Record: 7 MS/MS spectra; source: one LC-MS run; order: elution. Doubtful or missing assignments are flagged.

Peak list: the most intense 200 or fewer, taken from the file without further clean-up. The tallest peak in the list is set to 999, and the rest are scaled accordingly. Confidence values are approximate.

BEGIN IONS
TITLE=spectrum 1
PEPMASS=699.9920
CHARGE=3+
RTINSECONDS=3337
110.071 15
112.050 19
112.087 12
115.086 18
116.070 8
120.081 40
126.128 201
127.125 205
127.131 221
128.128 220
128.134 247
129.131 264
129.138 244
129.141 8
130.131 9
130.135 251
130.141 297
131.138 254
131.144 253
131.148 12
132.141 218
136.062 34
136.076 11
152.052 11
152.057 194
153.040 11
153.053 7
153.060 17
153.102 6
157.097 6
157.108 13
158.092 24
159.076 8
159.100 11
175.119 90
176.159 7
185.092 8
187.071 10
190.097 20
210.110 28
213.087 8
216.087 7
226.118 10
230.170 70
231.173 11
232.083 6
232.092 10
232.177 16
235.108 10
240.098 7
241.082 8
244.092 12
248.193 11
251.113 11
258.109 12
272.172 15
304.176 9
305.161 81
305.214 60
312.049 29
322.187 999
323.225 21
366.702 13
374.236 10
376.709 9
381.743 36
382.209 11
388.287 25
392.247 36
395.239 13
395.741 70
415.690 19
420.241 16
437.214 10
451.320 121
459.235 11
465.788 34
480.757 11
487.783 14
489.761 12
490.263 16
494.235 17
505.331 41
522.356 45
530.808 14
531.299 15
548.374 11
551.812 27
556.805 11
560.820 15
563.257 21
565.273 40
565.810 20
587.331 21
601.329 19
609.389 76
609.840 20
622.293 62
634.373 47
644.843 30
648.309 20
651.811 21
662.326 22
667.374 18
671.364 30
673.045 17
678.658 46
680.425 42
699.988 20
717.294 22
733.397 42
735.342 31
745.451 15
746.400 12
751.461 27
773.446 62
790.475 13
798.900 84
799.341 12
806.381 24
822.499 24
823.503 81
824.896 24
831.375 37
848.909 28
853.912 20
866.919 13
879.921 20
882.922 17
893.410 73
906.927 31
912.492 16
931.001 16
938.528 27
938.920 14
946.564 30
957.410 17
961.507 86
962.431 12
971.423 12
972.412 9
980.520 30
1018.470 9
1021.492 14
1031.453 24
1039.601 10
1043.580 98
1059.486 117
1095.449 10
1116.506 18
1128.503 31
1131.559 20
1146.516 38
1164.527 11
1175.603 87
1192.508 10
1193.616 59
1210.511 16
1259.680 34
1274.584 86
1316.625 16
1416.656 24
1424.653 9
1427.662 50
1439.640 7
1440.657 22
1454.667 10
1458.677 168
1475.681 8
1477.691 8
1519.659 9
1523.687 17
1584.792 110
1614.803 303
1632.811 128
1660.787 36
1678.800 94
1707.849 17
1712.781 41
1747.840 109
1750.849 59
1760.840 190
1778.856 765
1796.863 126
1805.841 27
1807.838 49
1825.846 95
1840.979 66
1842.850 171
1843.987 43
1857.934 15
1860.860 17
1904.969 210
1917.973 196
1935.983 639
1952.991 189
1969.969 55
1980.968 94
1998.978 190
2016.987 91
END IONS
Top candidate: (+304.21)-SLERPSS(+79.97)SASM(+15.99)AGDFR
Match confidence: 45%
Alternatives: (+304.21)-SLERPSSS(+79.97)ASM(+15.99)AGDFR (prob. 30%); (+304.21)-SLERPS(+79.97)SSASM(+15.99)AGDFR (prob. 20%)
Peak labels, taking the likeliest candidate: 175.12 y1 +R | 322.19 y2 +F | 437.21 y3 +D | 494.24 y4 +G | 565.27 y5 +A | 799.34 y7 +SM(+15.99) | 957.41 y9 +SA | 392.25 b1 +(+304.21)-S | 505.33 b2 +L | 634.37 b3 +E | 790.48 b4 +R | 395.74 b4++ | 487.78 b6++ +PS | 831.38 b13++ | 962.43 b15++ +DF | 157.11 y1-H2O | 158.09 y1-NH3 | 304.18 y2-H2O | 305.16 y2-NH3 | 648.31 y6-CH4SO | 735.34 y7-CH4SO | 806.38 y8-CH4SO | 893.41 y9-CH4SO | 1210.51 y12-H3PO4 | 773.45 b4-NH3 | 1043.58 b7-H3PO4 | 565.81 b8-H3PO4++ | 601.33 b9-H3PO4++ | 644.84 b10-H3PO4++ | 1678.80 b14-H3PO4 | 1712.78 b14-CH4SO | 678.66 precursor-CH4SO+++ | 699.99 precursor+++ | 244.09 internal-AGD | 112.09 R-NH3 immonium | 120.08 F immonium | 305.21 whole tag | 126.13 reporter ion | 127.13 reporter ion | 127.13 reporter ion | 128.13 reporter ion | 128.13 reporter ion | 129.13 reporter ion | 129.14 reporter ion | 129.14 reporter ion | 130.13 reporter ion | 130.14 reporter ion | 130.14 reporter ion | 131.14 reporter ion | 131.14 reporter ion | 131.15 reporter ion | 132.14 reporter ion

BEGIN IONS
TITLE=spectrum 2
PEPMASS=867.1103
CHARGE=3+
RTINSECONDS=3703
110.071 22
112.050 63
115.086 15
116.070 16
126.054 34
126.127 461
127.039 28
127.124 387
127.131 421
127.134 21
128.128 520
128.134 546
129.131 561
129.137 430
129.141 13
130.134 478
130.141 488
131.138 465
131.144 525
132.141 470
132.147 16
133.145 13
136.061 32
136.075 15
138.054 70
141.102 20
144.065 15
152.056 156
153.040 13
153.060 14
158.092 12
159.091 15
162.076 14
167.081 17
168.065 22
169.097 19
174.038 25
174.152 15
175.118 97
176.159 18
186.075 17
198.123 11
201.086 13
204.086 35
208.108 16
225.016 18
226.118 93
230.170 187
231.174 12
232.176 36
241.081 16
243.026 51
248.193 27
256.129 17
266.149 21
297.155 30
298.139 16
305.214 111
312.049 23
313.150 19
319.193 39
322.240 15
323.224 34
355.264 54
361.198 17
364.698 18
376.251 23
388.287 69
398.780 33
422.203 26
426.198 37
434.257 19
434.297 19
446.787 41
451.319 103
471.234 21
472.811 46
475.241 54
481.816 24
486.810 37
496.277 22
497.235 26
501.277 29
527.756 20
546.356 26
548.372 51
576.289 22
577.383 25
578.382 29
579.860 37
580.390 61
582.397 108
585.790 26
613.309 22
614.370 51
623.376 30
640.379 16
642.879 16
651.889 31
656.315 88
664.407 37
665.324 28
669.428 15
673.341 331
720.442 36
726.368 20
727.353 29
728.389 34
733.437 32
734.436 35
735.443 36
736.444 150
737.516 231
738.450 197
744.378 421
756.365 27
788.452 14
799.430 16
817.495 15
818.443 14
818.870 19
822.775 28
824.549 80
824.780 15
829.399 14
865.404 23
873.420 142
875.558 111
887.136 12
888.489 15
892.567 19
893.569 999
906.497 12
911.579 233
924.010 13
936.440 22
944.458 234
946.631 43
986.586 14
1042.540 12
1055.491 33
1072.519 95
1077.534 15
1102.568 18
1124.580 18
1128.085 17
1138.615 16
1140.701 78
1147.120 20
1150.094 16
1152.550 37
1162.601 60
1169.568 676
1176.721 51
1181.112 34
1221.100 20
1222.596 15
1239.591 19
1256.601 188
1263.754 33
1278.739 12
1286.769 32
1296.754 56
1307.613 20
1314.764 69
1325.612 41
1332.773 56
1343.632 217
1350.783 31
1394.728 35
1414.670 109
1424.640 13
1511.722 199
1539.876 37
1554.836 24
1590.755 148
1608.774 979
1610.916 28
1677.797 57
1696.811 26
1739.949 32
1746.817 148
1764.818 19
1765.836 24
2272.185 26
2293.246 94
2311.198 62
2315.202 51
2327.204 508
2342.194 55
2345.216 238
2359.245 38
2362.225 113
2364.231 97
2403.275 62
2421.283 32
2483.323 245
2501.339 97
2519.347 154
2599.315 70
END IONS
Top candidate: (+304.21)-K(+304.21)SS(+79.97)PPASSPQAEAPTGGWR
Match confidence: 99%
Modifications: a TMTpro tag on the N-terminus, a TMTpro tag on K1 and phosphorylation on S3; Calculated monoisotopic mass: 2598.3089 Da; Precursor error: +0.1 ppm
Peak labels: 175.12 y1 +R | 361.20 y2 +W | 475.24 y4 +GG | 576.29 y5 +T | 673.34 y6 +P | 744.38 y7 +A | 873.42 y8 +E | 944.46 y9 +A | 1072.52 y10 +Q | 1169.57 y11 +P | 1256.60 y12 +S | 1343.63 y13 +S | 1414.67 y14 +A | 1511.72 y15 +P | 756.37 y15++ | 1608.77 y16 +P | 737.52 b1 +(+304.21)-K(+304.21) | 824.55 b2 +S | 496.28 b3++ +S(+79.97) | 158.09 y1-NH3 | 656.32 y6-NH3 | 726.37 y7-H2O | 727.35 y7-NH3 | 1055.49 y10-NH3 | 527.76 y10-H2O++ | 1152.55 y11-NH3 | 1325.61 y13-H2O | 1590.76 y16-H2O | 1677.80 y17-H3PO4 | 1764.82 y18-H3PO4 | 893.57 b3-H3PO4 | 579.86 b6-H3PO4++ | 623.38 b7-H3PO4++ | 1332.77 b8-H3PO4 | 2599.32 precursor | 141.10 internal-PA-CO | 169.10 internal-PA | 198.12 internal-PQ-CO | 201.09 internal-AE | 226.12 internal-PQ | 256.13 internal-PAS | 266.15 internal-PPA | 297.16 internal-PQA | 298.14 internal-EAP | 313.15 internal-SPQ | 426.20 internal-PQAE | 497.24 internal-PQAEA | 159.09 W immonium | 305.21 whole tag | 126.13 reporter ion | 127.12 reporter ion | 127.13 reporter ion | 127.13 reporter ion | 128.13 reporter ion | 128.13 reporter ion | 129.13 reporter ion | 129.14 reporter ion | 129.14 reporter ion | 130.13 reporter ion | 130.14 reporter ion | 131.14 reporter ion | 131.14 reporter ion | 132.14 reporter ion | 132.15 reporter ion | 133.15 reporter ion | 1765.84 y18-H3PO4 M+1

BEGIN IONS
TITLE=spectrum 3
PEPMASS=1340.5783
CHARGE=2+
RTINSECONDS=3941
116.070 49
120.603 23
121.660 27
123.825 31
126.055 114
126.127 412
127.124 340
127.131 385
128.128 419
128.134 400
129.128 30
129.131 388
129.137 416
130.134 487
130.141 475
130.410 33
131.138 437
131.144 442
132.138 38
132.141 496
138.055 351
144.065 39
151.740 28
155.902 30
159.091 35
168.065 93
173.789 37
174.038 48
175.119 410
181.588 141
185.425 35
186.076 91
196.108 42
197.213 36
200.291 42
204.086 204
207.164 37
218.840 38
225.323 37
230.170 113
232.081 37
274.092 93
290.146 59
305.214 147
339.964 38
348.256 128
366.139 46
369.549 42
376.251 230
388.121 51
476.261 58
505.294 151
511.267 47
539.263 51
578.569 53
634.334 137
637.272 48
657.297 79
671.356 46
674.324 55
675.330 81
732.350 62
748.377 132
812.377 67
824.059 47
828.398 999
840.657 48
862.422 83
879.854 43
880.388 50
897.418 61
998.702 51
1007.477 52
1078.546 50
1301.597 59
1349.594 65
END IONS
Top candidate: (+304.21)-AEENNSGVESSGYGS(+79.97)PGPTWDR
Match confidence: 85%
Modifications: a TMTpro tag on the N-terminus and phosphorylation on S15; Calculated monoisotopic mass: 2679.1411 Da; Precursor error: +0.4 ppm
Peak labels: 175.12 y1 +R | 290.15 y2 +D | 674.32 y5 +PTW | 828.40 y7 +PG | 376.25 b1 +(+304.21)-A | 505.29 b2 +E | 634.33 b3 +E | 748.38 b4 +N | 862.42 b5 +N | 657.30 y5-NH3 | 897.42 y8-H3PO4 | 348.26 a1 | 539.26 internal-PGPTW | 159.09 W immonium | 305.21 whole tag | 126.13 reporter ion | 127.12 reporter ion | 127.13 reporter ion | 128.13 reporter ion | 128.13 reporter ion | 129.13 reporter ion | 129.13 reporter ion | 129.14 reporter ion | 130.13 reporter ion | 130.14 reporter ion | 131.14 reporter ion | 131.14 reporter ion | 132.14 reporter ion | 132.14 reporter ion

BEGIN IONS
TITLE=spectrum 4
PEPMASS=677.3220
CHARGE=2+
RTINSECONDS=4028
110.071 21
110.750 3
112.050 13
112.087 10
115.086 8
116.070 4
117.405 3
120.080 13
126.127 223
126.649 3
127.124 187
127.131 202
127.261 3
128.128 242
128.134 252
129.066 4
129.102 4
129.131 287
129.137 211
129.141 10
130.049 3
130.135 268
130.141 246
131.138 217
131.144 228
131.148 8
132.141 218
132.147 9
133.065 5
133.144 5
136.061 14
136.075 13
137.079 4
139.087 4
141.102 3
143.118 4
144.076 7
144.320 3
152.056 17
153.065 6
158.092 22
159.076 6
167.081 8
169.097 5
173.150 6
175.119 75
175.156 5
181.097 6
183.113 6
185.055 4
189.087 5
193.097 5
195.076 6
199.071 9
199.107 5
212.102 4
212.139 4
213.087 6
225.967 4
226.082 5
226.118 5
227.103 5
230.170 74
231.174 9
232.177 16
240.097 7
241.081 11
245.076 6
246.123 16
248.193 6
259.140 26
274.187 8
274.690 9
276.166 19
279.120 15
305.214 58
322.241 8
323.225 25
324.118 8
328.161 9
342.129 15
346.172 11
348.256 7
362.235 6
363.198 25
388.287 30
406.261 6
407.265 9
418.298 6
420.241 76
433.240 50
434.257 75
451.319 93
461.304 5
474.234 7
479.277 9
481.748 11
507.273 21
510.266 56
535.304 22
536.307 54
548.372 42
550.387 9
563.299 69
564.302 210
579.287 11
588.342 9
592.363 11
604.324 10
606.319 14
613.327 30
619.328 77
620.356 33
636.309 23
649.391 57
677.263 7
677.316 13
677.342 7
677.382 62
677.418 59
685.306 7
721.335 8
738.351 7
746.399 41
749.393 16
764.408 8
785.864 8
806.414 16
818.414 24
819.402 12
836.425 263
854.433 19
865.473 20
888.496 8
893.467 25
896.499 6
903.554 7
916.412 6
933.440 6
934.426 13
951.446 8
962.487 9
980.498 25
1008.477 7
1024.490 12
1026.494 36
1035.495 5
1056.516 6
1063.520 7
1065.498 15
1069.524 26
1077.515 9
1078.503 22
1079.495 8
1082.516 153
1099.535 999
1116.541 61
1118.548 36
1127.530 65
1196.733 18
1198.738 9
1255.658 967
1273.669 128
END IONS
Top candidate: (+304.21)-DSLGS(+79.97)FSTR
Match confidence: 99%
Modifications: a TMTpro tag on the N-terminus and phosphorylation on S5; Calculated monoisotopic mass: 1352.6298 Da; Precursor error: -0.3 ppm
Peak labels: 175.12 y1 +R | 276.17 y2 +T | 363.20 y3 +S | 510.27 y4 +F | 420.24 b1 +(+304.21)-D | 507.27 b2 +S | 620.36 b3 +L | 158.09 y1-NH3 | 259.14 y2-NH3 | 346.17 y3-NH3 | 579.29 y5-H3PO4 | 636.31 y6-H3PO4 | 749.39 y7-H3PO4 | 836.43 y8-H3PO4 | 746.40 b5-H3PO4 | 893.47 b6-H3PO4 | 980.50 b7-H3PO4 | 479.28 a2 | 592.36 a3 | 112.09 R-NH3 immonium | 120.08 F immonium | 305.21 whole tag | 126.13 reporter ion | 127.12 reporter ion | 127.13 reporter ion | 128.13 reporter ion | 128.13 reporter ion | 129.13 reporter ion | 129.14 reporter ion | 129.14 reporter ion | 130.14 reporter ion | 130.14 reporter ion | 131.14 reporter ion | 131.14 reporter ion | 131.15 reporter ion | 132.14 reporter ion | 132.15 reporter ion | 133.14 reporter ion

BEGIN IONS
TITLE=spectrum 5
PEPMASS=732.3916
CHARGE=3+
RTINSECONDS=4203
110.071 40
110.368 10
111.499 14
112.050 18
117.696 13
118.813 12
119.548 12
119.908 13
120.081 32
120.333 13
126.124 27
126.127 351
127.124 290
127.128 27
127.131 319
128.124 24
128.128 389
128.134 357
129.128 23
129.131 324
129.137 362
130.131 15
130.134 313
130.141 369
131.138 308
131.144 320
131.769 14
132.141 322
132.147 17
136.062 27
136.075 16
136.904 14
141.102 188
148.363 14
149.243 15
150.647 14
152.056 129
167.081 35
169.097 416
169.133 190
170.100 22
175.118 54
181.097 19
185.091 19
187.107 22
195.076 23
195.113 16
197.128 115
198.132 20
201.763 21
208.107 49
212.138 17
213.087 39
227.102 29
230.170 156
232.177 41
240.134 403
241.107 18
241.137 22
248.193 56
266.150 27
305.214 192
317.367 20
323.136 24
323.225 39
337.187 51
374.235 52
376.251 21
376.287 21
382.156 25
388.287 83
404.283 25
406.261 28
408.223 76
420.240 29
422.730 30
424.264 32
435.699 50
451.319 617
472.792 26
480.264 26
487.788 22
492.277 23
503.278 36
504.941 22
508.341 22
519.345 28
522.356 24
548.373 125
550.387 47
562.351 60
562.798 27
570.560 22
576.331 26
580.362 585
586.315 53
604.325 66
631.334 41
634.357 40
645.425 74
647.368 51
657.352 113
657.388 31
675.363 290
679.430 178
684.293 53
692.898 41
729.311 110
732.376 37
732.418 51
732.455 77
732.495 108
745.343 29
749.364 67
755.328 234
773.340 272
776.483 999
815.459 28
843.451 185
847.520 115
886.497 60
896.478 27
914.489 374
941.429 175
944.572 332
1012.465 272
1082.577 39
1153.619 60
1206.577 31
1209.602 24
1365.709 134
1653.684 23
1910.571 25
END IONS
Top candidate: (+304.21)-S(+79.97)ETAPAAPAAPAPVEK(+304.21)
Match confidence: 95%
Modifications: a TMTpro tag on the N-terminus, phosphorylation on S1 and a TMTpro tag on K16; Calculated monoisotopic mass: 2194.1532 Da; Precursor error: -0.1 ppm
Peak labels: 451.32 y1 +K(+304.21) | 580.36 y2 +E | 679.43 y3 +V | 776.48 y4 +P | 847.52 y5 +A | 424.26 y5++ | 944.57 y6 +P | 472.79 y6++ | 773.34 b4 | 941.43 b6 +PA | 1012.47 b7 +A | 562.35 y2-H2O | 503.28 b2-H3PO4 | 604.33 b3-H3PO4 | 684.29 b3-H2O | 675.36 b4-H3PO4 | 755.33 b4-H2O | 843.45 b6-H3PO4 | 914.49 b7-H3PO4 | 1082.58 b9-H3PO4 | 1153.62 b10-H3PO4 | 745.34 a4 | 141.10 internal-AP-CO | 169.10 internal-AP | 169.13 internal-PV-CO | 197.13 internal-PV | 240.13 internal-APA | 266.15 internal-PAP | 337.19 internal-PAAP | 408.22 internal-PAAPA | 305.21 whole tag | 126.12 reporter ion | 126.13 reporter ion | 127.12 reporter ion | 127.13 reporter ion | 127.13 reporter ion | 128.12 reporter ion | 128.13 reporter ion | 128.13 reporter ion | 129.13 reporter ion | 129.13 reporter ion | 129.14 reporter ion | 130.13 reporter ion | 130.13 reporter ion | 130.14 reporter ion | 131.14 reporter ion | 131.14 reporter ion | 132.14 reporter ion | 132.15 reporter ion | 170.10 internal-AP M+1 | 198.13 internal-PV M+1 | 241.14 internal-APA M+1

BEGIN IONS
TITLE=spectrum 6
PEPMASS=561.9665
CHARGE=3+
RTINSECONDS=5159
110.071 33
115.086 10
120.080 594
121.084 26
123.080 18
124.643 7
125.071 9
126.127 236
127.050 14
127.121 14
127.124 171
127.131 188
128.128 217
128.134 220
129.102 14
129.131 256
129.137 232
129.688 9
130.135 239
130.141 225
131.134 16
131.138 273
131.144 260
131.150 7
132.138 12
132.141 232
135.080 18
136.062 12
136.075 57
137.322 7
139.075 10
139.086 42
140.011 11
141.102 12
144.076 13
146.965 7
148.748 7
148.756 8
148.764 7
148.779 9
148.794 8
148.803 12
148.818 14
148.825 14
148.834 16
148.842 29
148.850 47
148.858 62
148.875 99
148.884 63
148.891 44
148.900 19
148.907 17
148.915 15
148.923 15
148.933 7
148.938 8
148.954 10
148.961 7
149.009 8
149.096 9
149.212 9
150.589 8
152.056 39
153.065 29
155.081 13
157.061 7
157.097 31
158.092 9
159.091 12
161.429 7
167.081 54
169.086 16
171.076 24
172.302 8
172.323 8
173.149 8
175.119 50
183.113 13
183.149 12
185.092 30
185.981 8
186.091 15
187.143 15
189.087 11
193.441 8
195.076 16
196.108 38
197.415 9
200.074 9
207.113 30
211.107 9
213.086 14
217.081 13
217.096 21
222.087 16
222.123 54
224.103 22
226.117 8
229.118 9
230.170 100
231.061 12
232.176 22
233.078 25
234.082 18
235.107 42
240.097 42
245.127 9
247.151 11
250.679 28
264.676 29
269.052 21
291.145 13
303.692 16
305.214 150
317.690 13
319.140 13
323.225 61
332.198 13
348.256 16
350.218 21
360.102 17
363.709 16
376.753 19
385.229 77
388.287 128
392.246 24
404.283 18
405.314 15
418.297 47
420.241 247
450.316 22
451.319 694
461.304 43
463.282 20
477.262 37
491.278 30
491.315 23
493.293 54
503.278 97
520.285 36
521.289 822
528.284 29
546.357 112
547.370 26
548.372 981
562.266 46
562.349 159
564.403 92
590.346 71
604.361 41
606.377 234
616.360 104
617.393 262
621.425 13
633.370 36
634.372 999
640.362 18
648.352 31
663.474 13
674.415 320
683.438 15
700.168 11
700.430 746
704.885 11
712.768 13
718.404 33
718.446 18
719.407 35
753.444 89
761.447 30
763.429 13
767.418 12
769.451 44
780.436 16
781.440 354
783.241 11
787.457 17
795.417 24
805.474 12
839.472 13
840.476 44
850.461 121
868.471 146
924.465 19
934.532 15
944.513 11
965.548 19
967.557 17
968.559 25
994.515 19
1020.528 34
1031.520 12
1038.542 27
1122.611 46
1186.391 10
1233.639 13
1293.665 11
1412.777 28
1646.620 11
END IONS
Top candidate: (+304.21)-DTIFSTS(+79.97)PK(+304.21)
Match confidence: 95%
Modifications: a TMTpro tag on the N-terminus, phosphorylation on S7 and a TMTpro tag on K9; Calculated monoisotopic mass: 1682.8777 Da; Precursor error: -0.0 ppm
Peak labels: 451.32 y1 +K(+304.21) | 548.37 y2 +P | 420.24 b1 +(+304.21)-D | 521.29 b2 +T | 634.37 b3 +I | 781.44 b4 +F | 868.47 b5 +S | 617.39 y3-H3PO4 | 718.45 y4-H3PO4 | 805.47 y5-H3PO4 | 503.28 b2-H2O | 616.36 b3-H2O | 763.43 b4-H2O | 850.46 b5-H2O | 1038.54 b7-H3PO4 | 392.25 a1 | 493.29 a2 | 606.38 a3 | 753.44 a4 | 840.48 a5 | 171.08 internal-ST-H2O | 189.09 internal-ST | 207.11 internal-FS-CO | 217.10 internal-FS-H2O | 235.11 internal-FS | 269.05 internal-TS(+79.97) | 120.08 F immonium | 305.21 whole tag | 126.13 reporter ion | 127.12 reporter ion | 127.12 reporter ion | 127.13 reporter ion | 128.13 reporter ion | 128.13 reporter ion | 129.13 reporter ion | 129.14 reporter ion | 130.14 reporter ion | 130.14 reporter ion | 131.13 reporter ion | 131.14 reporter ion | 131.14 reporter ion | 131.15 reporter ion | 132.14 reporter ion | 132.14 reporter ion | 121.08 F immonium M+1

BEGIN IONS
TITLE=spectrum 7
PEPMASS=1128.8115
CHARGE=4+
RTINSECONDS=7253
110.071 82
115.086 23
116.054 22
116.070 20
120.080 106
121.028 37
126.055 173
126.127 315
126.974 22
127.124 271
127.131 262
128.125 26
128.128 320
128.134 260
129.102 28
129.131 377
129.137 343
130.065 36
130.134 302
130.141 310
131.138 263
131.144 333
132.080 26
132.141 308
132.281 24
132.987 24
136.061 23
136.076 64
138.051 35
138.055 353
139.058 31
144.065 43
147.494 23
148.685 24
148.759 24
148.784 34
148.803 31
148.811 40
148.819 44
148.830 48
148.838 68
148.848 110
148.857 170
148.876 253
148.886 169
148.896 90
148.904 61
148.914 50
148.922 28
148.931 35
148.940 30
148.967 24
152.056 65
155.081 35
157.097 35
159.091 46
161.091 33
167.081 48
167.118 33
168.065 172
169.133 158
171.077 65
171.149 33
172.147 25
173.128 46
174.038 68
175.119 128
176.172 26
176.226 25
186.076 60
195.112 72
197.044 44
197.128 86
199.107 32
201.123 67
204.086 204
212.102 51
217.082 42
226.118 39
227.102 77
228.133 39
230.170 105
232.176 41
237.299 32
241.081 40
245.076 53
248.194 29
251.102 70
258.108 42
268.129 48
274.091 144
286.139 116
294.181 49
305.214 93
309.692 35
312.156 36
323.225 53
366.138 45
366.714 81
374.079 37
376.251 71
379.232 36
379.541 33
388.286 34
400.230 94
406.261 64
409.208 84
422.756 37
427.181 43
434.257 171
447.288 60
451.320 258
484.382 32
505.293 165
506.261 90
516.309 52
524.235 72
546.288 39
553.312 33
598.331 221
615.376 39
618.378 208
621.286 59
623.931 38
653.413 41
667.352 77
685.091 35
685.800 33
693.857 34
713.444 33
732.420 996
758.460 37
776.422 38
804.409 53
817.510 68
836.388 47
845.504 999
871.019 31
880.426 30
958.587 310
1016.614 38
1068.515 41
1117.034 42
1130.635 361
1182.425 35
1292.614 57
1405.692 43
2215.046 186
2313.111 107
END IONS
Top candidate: (+304.21)-EALNIIGDISTSTVSTPVPPPVDDTWLQNTSGHS(+79.97)PTPQR
Match confidence: 65%
Alternatives: (+304.21)-EALNIIGDISTSTVST(+79.97)PVPPPVDDTWLQNTSGHSPTPQR (prob. 10%)
Peak labels, taking the likeliest candidate: 175.12 y1 +R | 400.23 y3 +PQ | 598.33 y5 +PT | 434.26 b1 +(+304.21)-E | 505.29 b2 +A | 618.38 b3 +L | 732.42 b4 +N | 845.50 b5 +I | 958.59 b6 +I | 1130.64 b8 +GD | 667.35 y6-H3PO4 | 804.41 y7-H3PO4 | 2215.05 y20-H3PO4 | 406.26 a1 | 817.51 a5 | 167.12 internal-PP-CO | 169.13 internal-PV-CO | 173.13 internal-IS-CO | 195.11 internal-PP | 197.13 internal-PV | 199.11 internal-TP | 201.12 internal-IS | 217.08 internal-DT | 226.12 internal-PQ | 228.13 internal-LN | 286.14 internal-IGD | 294.18 internal-PVP | 312.16 internal-PVD | 409.21 internal-PPVD | 427.18 internal-PVDD | 506.26 internal-PPPVD | 524.24 internal-PPVDD | 621.29 internal-PPPVDD | 110.07 H immonium | 159.09 W immonium | 305.21 whole tag | 126.13 reporter ion | 127.12 reporter ion | 127.13 reporter ion | 128.13 reporter ion | 128.13 reporter ion | 128.13 reporter ion | 129.13 reporter ion | 129.14 reporter ion | 130.13 reporter ion | 130.14 reporter ion | 131.14 reporter ion | 131.14 reporter ion | 132.14 reporter ion

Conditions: Sample organism: Mus musculus. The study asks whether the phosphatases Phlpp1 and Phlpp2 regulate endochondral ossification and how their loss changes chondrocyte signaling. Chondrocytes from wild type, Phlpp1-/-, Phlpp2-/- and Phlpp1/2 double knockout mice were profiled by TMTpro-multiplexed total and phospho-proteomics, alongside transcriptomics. Sample details: material: chondrocytes; extract: phosphopeptide enriched (Fe-NTA); fraction: 02. Digested with trypsin. The data come from Orbitrap Fusion Lumos.